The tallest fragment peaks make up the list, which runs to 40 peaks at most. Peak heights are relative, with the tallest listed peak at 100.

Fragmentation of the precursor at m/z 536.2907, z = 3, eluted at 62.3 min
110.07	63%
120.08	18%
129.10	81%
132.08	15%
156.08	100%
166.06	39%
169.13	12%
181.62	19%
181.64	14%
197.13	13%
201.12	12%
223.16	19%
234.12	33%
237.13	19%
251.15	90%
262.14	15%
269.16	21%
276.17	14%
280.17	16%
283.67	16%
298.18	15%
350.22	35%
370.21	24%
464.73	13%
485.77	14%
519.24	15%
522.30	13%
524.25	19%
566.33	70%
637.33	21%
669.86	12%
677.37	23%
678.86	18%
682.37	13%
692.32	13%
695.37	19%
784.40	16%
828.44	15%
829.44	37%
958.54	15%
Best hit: IHVATDFKEPVTLH [firm, 99%]
Modified residues: none | Elemental formula: C74H115N19O21 | Calculated monoisotopic mass: 1605.8515 Da | Share of listed intensity explained: 66% | Cleavages seen: 10 of 13 | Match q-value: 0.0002 | Peptide ends: one end was not made by the enzyme | Residues whose order the peaks leave open: I1-H2, A4-T5, P10-V11
Fragment annotation: 156.08: y1; 251.15: b2; 566.33: y5; 110.07: imm. H; 350.22: b3; 370.21: y3; 677.37: y6-H2O; 637.33: b6; 269.16: y2; 695.37: y6; 223.16: a2; 237.13: internal HV; 120.08: imm. F; 678.86: y12²⁺; 280.17: internal PVT-H2O; 283.67: y5²⁺; 784.40: b7; 298.18: internal PVT; 276.17: internal FK; 485.77: y8²⁺; 197.13: internal PV; 522.30: b5; 669.86: b12²⁺; 169.13: internal PV-CO; 201.12: internal VT

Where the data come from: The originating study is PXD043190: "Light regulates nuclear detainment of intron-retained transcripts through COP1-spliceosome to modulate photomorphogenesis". The sample was sourced from Arabidopsis thaliana. Experimental condition: genotype: DCS2 overexpression (YFP tag); treatment: immunoprecipitation bait DCS2 (YFP tag). Proteins were cut into peptides with trypsin. The instrument was Orbitrap Fusion, and the fragmentation method was HCD.